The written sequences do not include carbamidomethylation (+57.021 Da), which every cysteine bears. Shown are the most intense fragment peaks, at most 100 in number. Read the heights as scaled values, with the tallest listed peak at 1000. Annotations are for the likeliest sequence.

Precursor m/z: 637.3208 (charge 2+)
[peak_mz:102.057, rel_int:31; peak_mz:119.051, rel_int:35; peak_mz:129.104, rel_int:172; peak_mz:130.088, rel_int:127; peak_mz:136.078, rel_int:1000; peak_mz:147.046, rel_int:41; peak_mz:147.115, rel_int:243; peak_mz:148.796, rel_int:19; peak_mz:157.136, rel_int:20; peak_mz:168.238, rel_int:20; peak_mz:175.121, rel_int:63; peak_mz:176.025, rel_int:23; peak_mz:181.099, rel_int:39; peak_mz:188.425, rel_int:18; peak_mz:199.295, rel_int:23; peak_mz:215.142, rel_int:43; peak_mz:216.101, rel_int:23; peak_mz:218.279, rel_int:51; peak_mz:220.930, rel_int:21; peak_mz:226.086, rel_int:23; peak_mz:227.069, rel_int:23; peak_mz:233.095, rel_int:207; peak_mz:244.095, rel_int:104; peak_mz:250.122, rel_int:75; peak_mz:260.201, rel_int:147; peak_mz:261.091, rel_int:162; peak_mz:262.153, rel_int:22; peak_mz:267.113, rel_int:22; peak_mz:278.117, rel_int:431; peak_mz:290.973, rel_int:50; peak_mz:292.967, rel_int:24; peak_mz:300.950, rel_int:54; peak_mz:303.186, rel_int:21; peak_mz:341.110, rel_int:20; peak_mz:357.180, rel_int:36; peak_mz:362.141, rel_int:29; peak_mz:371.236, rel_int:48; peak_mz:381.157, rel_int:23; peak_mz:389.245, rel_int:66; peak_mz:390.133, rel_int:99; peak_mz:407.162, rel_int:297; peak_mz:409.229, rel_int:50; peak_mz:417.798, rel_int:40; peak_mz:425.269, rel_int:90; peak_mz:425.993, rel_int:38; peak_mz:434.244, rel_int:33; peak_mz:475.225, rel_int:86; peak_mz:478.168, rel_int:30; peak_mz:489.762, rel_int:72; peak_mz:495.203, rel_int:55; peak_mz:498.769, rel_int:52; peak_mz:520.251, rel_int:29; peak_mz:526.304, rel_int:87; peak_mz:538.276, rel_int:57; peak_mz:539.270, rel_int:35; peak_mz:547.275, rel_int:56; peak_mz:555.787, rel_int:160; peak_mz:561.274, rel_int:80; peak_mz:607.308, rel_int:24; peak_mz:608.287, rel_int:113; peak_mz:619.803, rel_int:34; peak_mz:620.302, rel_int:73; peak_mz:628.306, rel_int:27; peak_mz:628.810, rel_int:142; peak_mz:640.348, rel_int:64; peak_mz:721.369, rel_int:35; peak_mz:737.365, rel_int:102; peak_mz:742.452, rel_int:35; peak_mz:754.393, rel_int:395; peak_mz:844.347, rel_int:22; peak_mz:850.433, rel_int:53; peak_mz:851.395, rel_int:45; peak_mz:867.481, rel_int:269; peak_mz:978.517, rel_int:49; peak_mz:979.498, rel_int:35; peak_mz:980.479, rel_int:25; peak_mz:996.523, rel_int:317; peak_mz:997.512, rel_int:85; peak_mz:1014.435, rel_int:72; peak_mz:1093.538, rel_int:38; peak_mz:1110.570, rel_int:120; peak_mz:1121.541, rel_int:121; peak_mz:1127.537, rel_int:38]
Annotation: 147.12 y1 +K | 260.20 y2 +I | 389.25 y3 +E | 526.30 y4 +H | 640.35 y5 +N | 754.39 y6 +N | 867.48 y7 +I | 434.24 y7++ | 996.52 y8 +E | 498.77 y8++ | 1110.57 y9 +N | 555.79 y9++ | 278.12 b2 +YN | 407.16 b3 +E | 520.25 b4 +I | 1014.44 b8 | 1127.54 b9 +I | 129.10 y1-H2O | 130.09 y1-NH3 | 371.24 y3-H2O | 737.37 y6-NH3 | 978.52 y8-H2O | 979.50 y8-NH3 | 489.76 y8-H2O++ | 1093.54 y9-NH3 | 547.28 y9-NH3++ | 261.09 b2-NH3 | 390.13 b3-NH3 | 250.12 a2 | 628.81 prec-NH3++ | 216.10 int NE-CO | 226.09 int NE-H2O | 244.10 int NE | 267.11 int HE | 357.18 int NEI | 381.16 int NHE | 495.20 int NNHE | 102.06 imm. E | 136.08 imm. Y
Potential peptides:
1. YNEINNHEIK | confident, 99%
Chemical formula: C55H84N16O19; Calculated mass: 1272.6099 Da; Mass error: +13.5 ppm; Matched intensity: 72%; Bonds covered: 9 of 9; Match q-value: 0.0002; Source protein: 5-bromo-4-chloroindolyl phosphate hydrolysis family protein (RAK27_16025, A0AAW9JTI7); Position in protein: 169-178; Precursor neutral mass: 1272.627 Da; Stretches of unproven order: none

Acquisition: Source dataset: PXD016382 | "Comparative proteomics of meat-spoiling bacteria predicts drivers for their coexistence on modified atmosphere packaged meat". Sample details: material: bacterial cells; medium: meat simulation medium; time: exponential growth phase. Enzyme used for proteolysis: trypsin. The fragmentation method was HCD, and the measurements were made on Q Exactive HF-X.